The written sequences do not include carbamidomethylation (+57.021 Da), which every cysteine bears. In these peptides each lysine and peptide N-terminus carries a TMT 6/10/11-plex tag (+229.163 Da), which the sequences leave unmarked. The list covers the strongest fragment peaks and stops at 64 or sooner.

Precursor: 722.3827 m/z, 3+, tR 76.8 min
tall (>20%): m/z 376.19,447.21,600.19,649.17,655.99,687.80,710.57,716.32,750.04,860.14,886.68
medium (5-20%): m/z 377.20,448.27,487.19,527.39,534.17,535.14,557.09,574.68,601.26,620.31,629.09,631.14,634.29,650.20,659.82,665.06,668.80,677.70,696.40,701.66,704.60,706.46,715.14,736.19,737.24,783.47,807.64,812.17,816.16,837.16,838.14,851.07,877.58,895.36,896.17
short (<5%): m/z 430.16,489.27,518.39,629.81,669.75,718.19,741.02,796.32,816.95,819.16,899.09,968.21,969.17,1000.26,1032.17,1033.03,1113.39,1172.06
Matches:
1. TGVLPGDVSDSATSDSAK, 99%
Formula: C85[13C]8H155N21[15N]2O35 | Precursor mass error: -0.1 ppm | Bond coverage: 8 of 17 | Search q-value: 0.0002 | Protein: Rho GTPase-activating protein 21 (Arhgap21, Q6DFV3) | Protein positions: 1369-1386 | Species: Mus musculus | Measured neutral mass: 2164.126 Da | Residues the ladder does not order: T1-V3, P5-A12
Peak identities:
716.32 precursor-H2O³⁺
376.19 y1
860.14 b16²⁺
750.04 b14-H2O²⁺
655.99 b12-H2O²⁺
600.19 b4
447.21 y2
649.17 y4
534.17 y3
665.06 b12²⁺
895.36 b17²⁺
736.19 y5
837.16 y6
377.20 y1 isotope
601.26 b4 isotope
487.19 b3
706.46 y12²⁺ or b13-H2O²⁺
715.14 b13²⁺
448.27 y2 isotope
650.20 y4 isotope
535.14 y3 isotope
631.14 y4-H2O
737.24 y5 isotope
718.19 y5-H2O
430.16 y2-NH3

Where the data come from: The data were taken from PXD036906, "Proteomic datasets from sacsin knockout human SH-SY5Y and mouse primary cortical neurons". Species sampled: Mus musculus. Proteins were subjected to digestion with trypsin. The spectra were recorded with CID fragmentation. Fragment tolerance: 0.5 m/z.